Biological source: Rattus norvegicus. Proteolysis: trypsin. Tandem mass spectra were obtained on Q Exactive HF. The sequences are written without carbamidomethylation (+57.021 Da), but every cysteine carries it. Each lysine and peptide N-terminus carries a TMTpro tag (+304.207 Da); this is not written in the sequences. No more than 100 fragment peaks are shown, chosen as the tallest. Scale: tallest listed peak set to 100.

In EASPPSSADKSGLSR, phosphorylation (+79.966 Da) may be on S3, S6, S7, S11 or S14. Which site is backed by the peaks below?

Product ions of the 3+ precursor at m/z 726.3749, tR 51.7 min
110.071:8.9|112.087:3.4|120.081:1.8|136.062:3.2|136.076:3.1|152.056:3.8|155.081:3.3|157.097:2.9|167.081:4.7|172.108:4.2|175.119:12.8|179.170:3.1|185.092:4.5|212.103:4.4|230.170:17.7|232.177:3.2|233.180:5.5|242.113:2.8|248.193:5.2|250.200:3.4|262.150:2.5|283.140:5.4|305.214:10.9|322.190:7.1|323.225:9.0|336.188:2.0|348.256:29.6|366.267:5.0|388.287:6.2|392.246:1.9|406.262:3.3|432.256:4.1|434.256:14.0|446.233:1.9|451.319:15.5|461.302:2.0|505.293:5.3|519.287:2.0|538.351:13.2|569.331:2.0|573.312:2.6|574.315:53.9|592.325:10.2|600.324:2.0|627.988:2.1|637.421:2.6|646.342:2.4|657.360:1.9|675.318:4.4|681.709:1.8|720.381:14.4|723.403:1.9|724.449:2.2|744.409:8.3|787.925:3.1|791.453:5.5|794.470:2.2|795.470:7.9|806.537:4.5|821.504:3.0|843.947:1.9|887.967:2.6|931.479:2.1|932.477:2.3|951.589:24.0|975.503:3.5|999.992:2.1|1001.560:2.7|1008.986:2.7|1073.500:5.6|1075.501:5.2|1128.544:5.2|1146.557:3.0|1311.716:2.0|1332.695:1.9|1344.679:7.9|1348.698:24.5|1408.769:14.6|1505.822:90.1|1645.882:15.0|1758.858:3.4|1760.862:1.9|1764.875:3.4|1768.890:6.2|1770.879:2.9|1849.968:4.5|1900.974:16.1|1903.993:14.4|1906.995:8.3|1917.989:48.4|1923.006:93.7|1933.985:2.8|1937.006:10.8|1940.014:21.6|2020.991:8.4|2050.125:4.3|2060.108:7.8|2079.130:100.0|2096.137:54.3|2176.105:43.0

There is a fit between y10 at 1311.716, y11 at 1408.769 and y12 at 1505.822 and S3, and none between y10 at 1311.716, y11 at 1408.769 and y12 at 1505.822 and S6. What is seen for y10 at 1311.716, y11 at 1408.769 and y12 at 1505.822 fits S3 and does not fit S7. The ions y6 at 951.589, y11 at 1408.769 and y12 at 1505.822 fit S3 and not S11. Modification site S3, peptide EAS[Phospho]PPSSADKSGLSR.

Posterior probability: 98%
Annotation: y1 175.119, y2 262.150, y4 432.256, y5 519.287, y6 951.589, y8^2+ 569.331, y10 1311.716, y11 1408.769, y12 1505.822, b1 434.256, b2 505.293, y12-H2O^2+ 744.409, y13-H3PO4^2+ 787.925, y14-H3PO4 1645.882, b3-H3PO4 574.315, b9-H3PO4 1128.544, a1 406.262, immonium R-NH3 112.087, tag ion 305.214
Likely co-fragmented peptide: TDGAAPNVAPSDVGGGGGTNR [z=3] - y8 675.318, b5 720.381, b7 931.479, y12 1073.500